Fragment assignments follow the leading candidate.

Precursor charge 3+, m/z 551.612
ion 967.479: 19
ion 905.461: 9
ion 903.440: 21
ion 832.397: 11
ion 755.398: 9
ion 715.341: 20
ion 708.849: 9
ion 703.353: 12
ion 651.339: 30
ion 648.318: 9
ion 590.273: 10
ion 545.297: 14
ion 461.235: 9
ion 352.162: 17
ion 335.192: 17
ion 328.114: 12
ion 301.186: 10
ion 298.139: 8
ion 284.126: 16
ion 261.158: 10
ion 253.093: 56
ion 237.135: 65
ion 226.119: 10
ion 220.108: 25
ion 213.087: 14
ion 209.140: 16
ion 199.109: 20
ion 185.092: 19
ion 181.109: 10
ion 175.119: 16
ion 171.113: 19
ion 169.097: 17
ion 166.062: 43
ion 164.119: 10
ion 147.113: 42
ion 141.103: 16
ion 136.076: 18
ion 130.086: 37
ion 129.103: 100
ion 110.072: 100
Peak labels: y1 +K (147.113) | y3 +ST (335.192) | y6 +PTD (648.318) | y8 +TR (905.461) | y10^2 +AL (545.297) | y12^2 +PD (651.339) | y13^2 +D (708.849) | b2 +VH (237.135) | b3 +D (352.162) | y1-H2O (129.103) | y1-NH3 (130.086) | a2 (209.140) | internal-PDA (284.126) | internal-DPD (328.114) | imm H (110.072)
ID: VHDPDALTRPTDSTK, very high
Mods: none | Explained intensity: 53% | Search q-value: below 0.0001 | Taxon: Neurospora crassa | Order not shown by the fragments: V1-H2, P4-D5, A6-L7, T8-R9, P10-D12, S13-T14

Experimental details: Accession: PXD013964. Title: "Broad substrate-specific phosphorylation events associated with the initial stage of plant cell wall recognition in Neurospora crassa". Sample: Neurospora crassa. Conditions of this sample: strain: FGSC 2489; genotype: wild type; medium: Vogel's salts, pre-grown on 2% sucrose; treatment: D-galacturonic acid + L-rhamnose; dose: 1 mM each; time: 2 minute. Digestion enzyme: trypsin. MS instrument: Q Exactive.